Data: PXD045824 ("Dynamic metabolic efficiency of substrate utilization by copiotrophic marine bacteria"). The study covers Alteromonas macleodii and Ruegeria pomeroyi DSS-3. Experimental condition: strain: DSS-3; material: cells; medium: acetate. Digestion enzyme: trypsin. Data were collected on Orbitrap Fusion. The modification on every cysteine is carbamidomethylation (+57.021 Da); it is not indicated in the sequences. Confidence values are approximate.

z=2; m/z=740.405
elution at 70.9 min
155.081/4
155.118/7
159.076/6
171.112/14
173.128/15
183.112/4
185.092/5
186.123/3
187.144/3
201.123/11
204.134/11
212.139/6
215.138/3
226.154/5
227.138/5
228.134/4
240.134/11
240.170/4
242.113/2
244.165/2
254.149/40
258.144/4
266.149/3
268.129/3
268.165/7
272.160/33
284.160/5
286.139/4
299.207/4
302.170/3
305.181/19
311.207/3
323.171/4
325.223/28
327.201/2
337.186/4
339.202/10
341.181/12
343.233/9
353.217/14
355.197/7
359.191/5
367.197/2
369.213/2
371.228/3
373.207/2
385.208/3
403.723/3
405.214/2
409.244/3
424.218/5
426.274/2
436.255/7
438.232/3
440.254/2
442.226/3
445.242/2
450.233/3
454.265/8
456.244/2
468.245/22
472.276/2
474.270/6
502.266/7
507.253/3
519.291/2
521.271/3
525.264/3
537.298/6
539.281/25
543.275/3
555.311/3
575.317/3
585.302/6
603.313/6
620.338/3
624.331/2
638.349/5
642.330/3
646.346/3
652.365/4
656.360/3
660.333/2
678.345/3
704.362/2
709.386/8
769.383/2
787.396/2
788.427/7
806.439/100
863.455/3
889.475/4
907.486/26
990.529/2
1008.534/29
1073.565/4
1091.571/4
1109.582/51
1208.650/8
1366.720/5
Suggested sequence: IGTVTTTPGIAYTGK - 0.99
PTMs: none | Chemical formula: C66H110N16O22 | Explained intensity: 74% | Cleavages seen: 13 of 14 | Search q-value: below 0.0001 | Source protein: Phosphoribosylformylglycinamidine cyclo-ligase (purM, Q5LRF9) | Observed mass: 1478.795 Da
Fragment assignments:
* 155.08 = int PG
* 159.08 = int GT
* 171.11 = b(2)
* 173.13 = int TV-CO
* 183.11 = int TV-H2O
* 186.12 = y(2)-H2O
* 201.12 = int TV
* 204.13 = y(2)
* 240.13 = int GTV-H2O
* 244.17 = a(3)
* 254.15 = b(3)-H2O
* 258.14 = int GTV
* 268.17 = int PGI
* 272.16 = b(3)
* 284.16 = int TVT-H2O
* 302.17 = int TVT
* 305.18 = y(3)
* 339.20 = int PGIA
* 343.23 = a(4)
* 353.22 = b(4)-H2O
* 355.20 = y(7)++
* 359.19 = int GTVT
* 369.21 = int TPGI
* 371.23 = b(4)
* 403.72 = y(8)++
* 405.21 = int GIAY
* 445.24 = y(9)-H2O++
* 450.23 = y(4)-H2O
* 454.27 = b(5)-H2O
* 468.25 = y(4)
* 472.28 = b(5)
* 502.27 = int PGIAY
* 521.27 = y(5)-H2O
* 539.28 = y(5)
* 555.31 = b(6)-H2O
* 603.31 = int PGIAYT
* 646.35 = y(13)-H2O++
* 652.37 = y(6)
* 656.36 = b(7)-H2O
* 709.39 = y(7)
* 788.43 = y(8)-H2O
* 806.44 = y(8)
* 889.48 = y(9)-H2O
* 907.49 = y(9)
* 990.53 = y(10)-H2O
* 1008.53 = y(10)
* 1091.57 = y(11)-H2O
* 1109.58 = y(11)
* 1208.65 = y(12)
* 1366.72 = y(14)